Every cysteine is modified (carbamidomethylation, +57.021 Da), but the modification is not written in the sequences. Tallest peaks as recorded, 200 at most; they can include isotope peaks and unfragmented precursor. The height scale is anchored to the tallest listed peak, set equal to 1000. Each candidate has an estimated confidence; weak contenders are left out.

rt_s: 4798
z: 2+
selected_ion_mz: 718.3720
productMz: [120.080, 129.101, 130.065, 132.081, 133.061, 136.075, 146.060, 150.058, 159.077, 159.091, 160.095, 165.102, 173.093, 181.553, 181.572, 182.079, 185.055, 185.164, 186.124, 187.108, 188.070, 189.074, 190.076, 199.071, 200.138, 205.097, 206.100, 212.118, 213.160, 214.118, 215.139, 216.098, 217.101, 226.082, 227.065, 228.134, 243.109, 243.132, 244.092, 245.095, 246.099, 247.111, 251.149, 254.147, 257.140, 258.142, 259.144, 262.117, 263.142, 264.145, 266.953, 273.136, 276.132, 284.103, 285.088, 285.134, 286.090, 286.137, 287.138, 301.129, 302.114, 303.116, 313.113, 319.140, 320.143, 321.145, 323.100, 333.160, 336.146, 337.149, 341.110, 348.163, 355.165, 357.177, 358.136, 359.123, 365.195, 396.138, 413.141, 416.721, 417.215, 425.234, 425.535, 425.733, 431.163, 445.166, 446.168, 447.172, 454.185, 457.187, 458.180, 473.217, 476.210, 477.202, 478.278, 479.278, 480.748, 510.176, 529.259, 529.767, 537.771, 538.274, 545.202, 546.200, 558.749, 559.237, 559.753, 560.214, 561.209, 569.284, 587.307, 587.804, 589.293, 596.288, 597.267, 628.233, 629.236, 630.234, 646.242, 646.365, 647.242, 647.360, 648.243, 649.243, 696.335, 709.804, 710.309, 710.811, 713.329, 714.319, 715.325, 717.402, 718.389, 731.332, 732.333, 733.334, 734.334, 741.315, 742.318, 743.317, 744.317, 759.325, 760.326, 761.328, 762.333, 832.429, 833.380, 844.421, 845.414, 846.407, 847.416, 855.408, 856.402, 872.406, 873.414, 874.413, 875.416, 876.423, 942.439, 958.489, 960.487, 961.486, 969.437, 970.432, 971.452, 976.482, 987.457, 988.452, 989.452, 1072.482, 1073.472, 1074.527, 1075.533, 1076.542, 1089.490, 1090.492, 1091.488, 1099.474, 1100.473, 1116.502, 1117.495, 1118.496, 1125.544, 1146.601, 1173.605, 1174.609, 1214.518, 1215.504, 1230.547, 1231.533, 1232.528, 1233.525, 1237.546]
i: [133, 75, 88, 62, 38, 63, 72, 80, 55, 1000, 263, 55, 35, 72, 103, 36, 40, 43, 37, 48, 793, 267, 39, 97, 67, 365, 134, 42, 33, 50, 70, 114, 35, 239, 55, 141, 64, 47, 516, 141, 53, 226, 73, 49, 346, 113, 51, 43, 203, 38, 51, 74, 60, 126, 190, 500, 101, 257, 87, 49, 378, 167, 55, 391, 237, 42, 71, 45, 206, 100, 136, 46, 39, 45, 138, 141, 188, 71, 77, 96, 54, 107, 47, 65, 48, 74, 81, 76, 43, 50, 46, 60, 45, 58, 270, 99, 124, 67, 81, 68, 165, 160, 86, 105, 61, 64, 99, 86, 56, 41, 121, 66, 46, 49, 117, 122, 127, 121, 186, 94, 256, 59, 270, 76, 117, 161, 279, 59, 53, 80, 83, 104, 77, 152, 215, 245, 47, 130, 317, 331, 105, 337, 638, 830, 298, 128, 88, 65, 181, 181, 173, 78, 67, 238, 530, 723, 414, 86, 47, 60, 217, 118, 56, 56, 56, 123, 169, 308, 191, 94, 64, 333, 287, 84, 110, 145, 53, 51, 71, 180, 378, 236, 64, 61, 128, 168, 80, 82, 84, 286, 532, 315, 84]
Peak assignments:
| m/z | ion |
|---|---|
| 150.058 | y1 +M |
| 263.142 | y2 +I |
| 228.134 | b2 +NL |
| 365.195 | b3 +H |
| 478.278 | b4 +L |
| 646.365 | b6 +PA |
| 832.429 | b8 +AD |
| 416.721 | b8²⁺ |
| 960.487 | b9 +Q |
| 480.748 | b9²⁺ |
| 1074.527 | b10 +N |
| 537.771 | b10²⁺ |
| 1173.605 | b11 +V |
| 587.307 | b11²⁺ |
| 596.288 | y11-NH3²⁺ |
| 348.163 | b3-NH3 |
| 529.259 | b10-NH3²⁺ |
| 200.138 | a2 |
| 264.145 | y2 M+1 |
| 479.278 | b4 M+1 |
| 538.274 | b10²⁺ M+1 |
| 587.804 | b11²⁺ M+1 |
| 961.486 | b9 M+1 |
| 1075.533 | b10 M+1 |
| 1076.542 | b10 M+2 |
| 1174.609 | b11 M+1 |
Peptide matches: {"NLHLPAADQNVIM": "good, 90%"}
PTMs: none; Chemical formula: C62H102N18O19S; Calculated mass: 1434.7289 Da; Backbone bonds with an ion: 9 of 12; Protein match: NCK-interacting protein with SH3 domain (NCKIPSD, Q9NZQ3); Species: Homo sapiens

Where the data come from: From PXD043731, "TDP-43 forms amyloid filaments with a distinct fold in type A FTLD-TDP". Sample organism: Homo sapiens. Sarkosyl-insoluble, pronase-treated TDP-43 filaments dissolved in HFIP, reduced, alkylated, chymotrypsin-digested, STAGE-tip fractionated; nanoLC C18 (HSS T3) on Orbitrap Eclipse, DDA HCD MS2. enzyme=chymotrypsin. The mass spectrometer used was Orbitrap Eclipse, with HCD as the fragmentation method.